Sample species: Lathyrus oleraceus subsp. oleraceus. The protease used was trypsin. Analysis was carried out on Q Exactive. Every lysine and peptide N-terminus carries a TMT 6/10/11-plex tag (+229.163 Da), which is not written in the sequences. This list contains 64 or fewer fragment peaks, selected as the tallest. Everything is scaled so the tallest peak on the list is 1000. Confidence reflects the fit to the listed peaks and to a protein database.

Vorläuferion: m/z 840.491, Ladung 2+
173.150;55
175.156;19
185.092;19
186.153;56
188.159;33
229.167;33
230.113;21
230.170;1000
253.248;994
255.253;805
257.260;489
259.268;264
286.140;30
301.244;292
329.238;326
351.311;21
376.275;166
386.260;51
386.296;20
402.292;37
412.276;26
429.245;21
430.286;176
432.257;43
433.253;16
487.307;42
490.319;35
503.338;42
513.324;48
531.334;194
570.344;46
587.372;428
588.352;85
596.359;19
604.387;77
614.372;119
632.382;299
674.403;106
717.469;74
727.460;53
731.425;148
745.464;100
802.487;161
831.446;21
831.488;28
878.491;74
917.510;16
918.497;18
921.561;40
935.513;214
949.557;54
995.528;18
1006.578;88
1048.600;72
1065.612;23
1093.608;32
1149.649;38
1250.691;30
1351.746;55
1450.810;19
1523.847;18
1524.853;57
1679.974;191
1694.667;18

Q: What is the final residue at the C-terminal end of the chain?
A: It is lysine (K).

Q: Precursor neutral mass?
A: Computed: 1678.967 Da. Method: (m/z − 1.00728) × 2.

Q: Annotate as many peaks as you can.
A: [(185.092, "internal-SP"), (230.170, "tag ion"), (301.244, "a(1)"), (329.238, "b(1)"), (376.275, "y(1)"), (402.292, "a(2)"), (412.276, "b(2)-H2O"), (430.286, "b(2)"), (490.319, "y(2)"), (503.338, "a(3)"), (513.324, "b(3)-H2O"), (531.334, "b(3)"), (570.344, "y(3)-NH3"), (587.372, "y(3)"), (604.387, "a(4)"), (614.372, "b(4)-H2O"), (632.382, "b(4)"), (674.403, "y(4)"), (717.469, "a(5)"), (727.460, "b(5)-H2O"), (731.425, "y(5)"), (745.464, "b(5)"), (802.487, "b(6)"), (831.488, "p-H2O++"), (878.491, "y(6)"), (917.510, "y(7)-H2O"), (918.497, "y(7)-NH3"), (921.561, "a(7)"), (935.513, "y(7)"), (949.557, "b(7)"), (1006.578, "b(8)"), (1048.600, "y(8)"), (1065.612, "a(9)"), (1093.608, "b(9)"), (1149.649, "y(9)"), (1250.691, "y(10)"), (1351.746, "y(11)"), (1679.974, "p")]

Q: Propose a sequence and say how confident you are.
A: VTTTIGFGSPNK - 0.99

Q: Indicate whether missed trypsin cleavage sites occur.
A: Zero missed sites.